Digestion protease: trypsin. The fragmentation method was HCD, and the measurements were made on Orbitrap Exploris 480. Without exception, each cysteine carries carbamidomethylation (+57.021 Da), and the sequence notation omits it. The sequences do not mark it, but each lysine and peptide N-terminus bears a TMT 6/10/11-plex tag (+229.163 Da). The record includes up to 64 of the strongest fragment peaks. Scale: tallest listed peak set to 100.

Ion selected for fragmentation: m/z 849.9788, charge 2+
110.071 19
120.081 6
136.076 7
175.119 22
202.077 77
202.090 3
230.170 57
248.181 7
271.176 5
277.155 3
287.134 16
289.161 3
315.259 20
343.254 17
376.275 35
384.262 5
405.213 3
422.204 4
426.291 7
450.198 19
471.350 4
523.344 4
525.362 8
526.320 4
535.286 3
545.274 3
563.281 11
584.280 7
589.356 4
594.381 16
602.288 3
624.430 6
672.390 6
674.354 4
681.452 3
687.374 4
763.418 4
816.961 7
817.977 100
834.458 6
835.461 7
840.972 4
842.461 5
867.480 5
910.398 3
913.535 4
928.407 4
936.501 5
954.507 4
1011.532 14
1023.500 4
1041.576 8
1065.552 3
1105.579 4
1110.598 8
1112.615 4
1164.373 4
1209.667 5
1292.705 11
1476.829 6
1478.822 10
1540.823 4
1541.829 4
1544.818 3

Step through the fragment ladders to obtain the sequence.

Given a precursor m/z of 849.9788 and a charge of 2+, the neutral mass equals 1697.943 Da.

y series, reading in from the C-terminus, initial value water plus a proton (19.018):
y1 376.275: +357.257 = K(+229.16)
y2 523.344: +147.069 = F
y3 594.381: +71.037 = A
y ion 867.480: +273.099 = tentatively C(+57.02) + L/I, or S + W, order unknown
y ion 954.507: +87.027 = S
y ion 1011.532: +57.025 = G
y ion 1110.598: +99.066 = V
y ion 1209.667: +99.069 = V
Remainder from the last y ion to MH+: 489.28 = tentatively L/I + M(+15.99), or P + Y, after taking off the terminal +229.16, order unknown

The b-ion series, read from the N-terminus, with a start of 1.007 (one proton):
b1 343.254: +342.247 = L/I with the terminal +229.16
b3 589.356: +246.102 = tentatively M(+15.99) + V, order unknown
b ion 1105.579: +516.223 = a gap, left open
How far from the last b ion to MH+ minus water? 575.36 = a gap, left open

Between the cleavages of b 343.254 and y 1209.667, by the precursor mass: 147.04 = M(+15.99)

Result: LM[Oxidation]VVGS[273.099]AFK, incomplete where a mass is shown. Read L as L or I.

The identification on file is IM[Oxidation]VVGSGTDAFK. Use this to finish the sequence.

Gap 273.099 -> GTD (273.096)
Whole peptide: calculated 1697.943 Da, measured 1697.943.

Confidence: 99%
Interpreted peaks: 120.081: immonium F; 230.170: cleaved tag; 315.259: a1+; 343.254: b1+; 376.275: y1+; 426.291: b2-CH4SO+; 523.344: y2+; 525.362: b3-CH4SO+; 589.356: b3+; 594.381: y3+; 624.430: b4-CH4SO+; 681.452: b5-CH4SO+; 817.977: p-CH4SO++; 840.972: p-H2O++; 867.480: y6+; 936.501: y7-H2O+; 954.507: y7+; 1011.532: y8+; 1041.576: b9-CH4SO+; 1105.579: b9+; 1110.598: y9+; 1112.615: b10-CH4SO+; 1209.667: y10+; 1292.705: y11-CH4SO+